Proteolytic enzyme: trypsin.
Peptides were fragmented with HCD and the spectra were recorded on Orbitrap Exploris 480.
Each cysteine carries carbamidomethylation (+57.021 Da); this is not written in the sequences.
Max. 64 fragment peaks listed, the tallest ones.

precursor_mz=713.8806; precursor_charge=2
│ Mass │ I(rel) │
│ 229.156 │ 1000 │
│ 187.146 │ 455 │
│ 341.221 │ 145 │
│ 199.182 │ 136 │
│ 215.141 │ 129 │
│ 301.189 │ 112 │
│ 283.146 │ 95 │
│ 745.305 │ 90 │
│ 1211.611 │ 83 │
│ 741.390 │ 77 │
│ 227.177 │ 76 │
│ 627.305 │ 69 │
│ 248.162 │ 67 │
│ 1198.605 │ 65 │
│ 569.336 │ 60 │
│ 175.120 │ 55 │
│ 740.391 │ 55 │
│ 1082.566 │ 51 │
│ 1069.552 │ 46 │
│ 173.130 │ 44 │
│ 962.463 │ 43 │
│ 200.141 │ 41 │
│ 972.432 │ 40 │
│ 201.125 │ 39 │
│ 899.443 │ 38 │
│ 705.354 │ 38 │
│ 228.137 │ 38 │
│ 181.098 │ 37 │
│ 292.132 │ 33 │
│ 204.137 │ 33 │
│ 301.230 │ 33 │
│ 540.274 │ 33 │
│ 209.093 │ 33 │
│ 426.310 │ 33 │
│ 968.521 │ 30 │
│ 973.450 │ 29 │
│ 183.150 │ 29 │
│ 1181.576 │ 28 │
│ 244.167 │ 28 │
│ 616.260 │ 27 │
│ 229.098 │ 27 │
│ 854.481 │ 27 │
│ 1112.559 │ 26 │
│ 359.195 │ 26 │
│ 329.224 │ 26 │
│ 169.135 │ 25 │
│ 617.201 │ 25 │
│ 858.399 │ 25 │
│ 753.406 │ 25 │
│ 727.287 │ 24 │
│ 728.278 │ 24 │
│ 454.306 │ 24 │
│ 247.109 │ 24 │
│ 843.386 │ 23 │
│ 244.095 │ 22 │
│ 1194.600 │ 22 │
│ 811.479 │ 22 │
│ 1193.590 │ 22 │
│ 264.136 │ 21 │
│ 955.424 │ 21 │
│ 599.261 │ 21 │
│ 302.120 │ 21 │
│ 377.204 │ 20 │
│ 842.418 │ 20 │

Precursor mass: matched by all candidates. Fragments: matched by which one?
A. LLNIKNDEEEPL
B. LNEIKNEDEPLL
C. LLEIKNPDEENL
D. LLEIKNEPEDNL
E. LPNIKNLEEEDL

(A)

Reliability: near certain
Assignments: 199.182: a2; 227.177: b2; 229.156: y2; 341.221: b3; 426.310: a4; 454.306: b4; 811.479: b7; 973.450: y8; 1069.552: b9; 1181.576: b10-NH3; 1198.605: b10